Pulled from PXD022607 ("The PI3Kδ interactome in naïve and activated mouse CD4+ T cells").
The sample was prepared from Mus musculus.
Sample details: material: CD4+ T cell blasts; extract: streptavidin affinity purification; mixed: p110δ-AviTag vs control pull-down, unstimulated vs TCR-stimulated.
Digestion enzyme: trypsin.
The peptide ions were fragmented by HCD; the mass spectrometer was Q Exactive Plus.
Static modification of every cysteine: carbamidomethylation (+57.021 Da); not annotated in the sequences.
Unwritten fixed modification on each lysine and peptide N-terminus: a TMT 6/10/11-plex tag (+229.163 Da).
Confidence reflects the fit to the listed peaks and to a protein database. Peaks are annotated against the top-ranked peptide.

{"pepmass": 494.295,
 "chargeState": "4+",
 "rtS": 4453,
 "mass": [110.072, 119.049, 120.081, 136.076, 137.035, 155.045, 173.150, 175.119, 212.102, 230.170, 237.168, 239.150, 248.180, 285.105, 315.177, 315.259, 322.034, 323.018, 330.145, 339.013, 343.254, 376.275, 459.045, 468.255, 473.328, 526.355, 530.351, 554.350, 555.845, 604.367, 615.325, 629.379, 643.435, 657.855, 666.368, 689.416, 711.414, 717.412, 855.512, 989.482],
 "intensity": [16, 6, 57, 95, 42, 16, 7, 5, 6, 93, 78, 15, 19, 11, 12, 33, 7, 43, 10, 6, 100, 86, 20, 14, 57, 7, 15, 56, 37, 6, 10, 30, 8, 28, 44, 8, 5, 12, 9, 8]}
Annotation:
immonium F	120.08
immonium Y	136.08
int(PN)	212.10
intact tag	230.17
y2^2	237.17
a1	315.26
b1	343.25
y1	376.28
int(VRPD)	468.26
y2	473.33
a3	526.36
y3	530.35
b3	554.35
y8^2	555.85
y9^2	629.38
y4	643.44
b9-NH3^2	657.86
b9^2	666.37
a4	689.42
b4	717.41
y6	855.51
Rank 1: LPNYFVRPDLGPK
Certainty: 99%
Modified residues: only the fixed ones; Bond coverage: 9 of 12; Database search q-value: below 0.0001; Protein: Lysine-specific demethylase 3A (Kdm3a, Q6PCM1); Position in protein: 1089-1101; Taxon: Mus musculus; Observed mass: 1973.151 Da; Residues the ladder does not order: P2-N3, V6-R7, P8-D9